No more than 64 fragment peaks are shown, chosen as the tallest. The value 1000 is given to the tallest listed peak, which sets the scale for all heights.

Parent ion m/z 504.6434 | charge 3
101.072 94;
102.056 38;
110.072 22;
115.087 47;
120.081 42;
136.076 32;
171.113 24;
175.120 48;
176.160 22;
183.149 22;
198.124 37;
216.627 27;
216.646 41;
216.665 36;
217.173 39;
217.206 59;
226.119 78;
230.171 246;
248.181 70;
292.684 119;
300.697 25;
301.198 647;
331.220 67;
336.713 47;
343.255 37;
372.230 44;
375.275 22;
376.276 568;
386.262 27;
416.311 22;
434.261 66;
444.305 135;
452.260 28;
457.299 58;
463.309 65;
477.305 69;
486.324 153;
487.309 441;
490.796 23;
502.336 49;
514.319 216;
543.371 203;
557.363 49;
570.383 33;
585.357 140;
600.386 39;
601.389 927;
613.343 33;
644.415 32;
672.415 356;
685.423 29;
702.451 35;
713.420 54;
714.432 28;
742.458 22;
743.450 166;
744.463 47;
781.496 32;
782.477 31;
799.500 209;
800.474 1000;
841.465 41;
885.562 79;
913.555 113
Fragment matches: y1 (175.120), y4 (502.336), y6 (702.451), y7 (799.500), b2 (386.262), b3 (457.299), b4 (514.319), b5 (585.357), b6 (713.420), y6-NH3 (685.423), y7-H2O (781.496), y7-NH3 (782.477), y9-H2O^2+ (490.796), a4 (486.324), a5 (557.363), immonium Q (101.072), cleaved tag (230.171)
Candidate: [TMT6plex]-GVAGAQPTVTLLR (prob. 0.90)
Modified residues: a TMT 6/10/11-plex tag on the N-terminus; Mass error: +3.3 ppm; Explained intensity: 20%; Cleavages seen: 8 of 12; Protein: Prolow-density lipoprotein receptor-related protein 1 (Lrp1, G3V928); Location: 772-784; Neutral mass: 1510.908 Da; Order taken from the database: G1-V2, T8-V9, T10-L12
Looks chimeric with: [TMT6plex]-TLVEAGLPQK[TMT6plex], 3+, precursor 505.32. Ions: y1 (376.276), b2 (444.305), b3 (543.371), y3 (601.389), b4 (672.415), b5 (743.450), b6 (800.474), b7 (913.555)

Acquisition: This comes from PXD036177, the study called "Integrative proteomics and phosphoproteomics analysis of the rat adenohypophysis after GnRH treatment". This one is from Rattus norvegicus. The sample: material: adenohypophysis; multiplexed conditions: negative control and GnRH (gonadorelin) treated. Peptides were generated by digestion with trypsin. Setup: Q Exactive HF, HCD.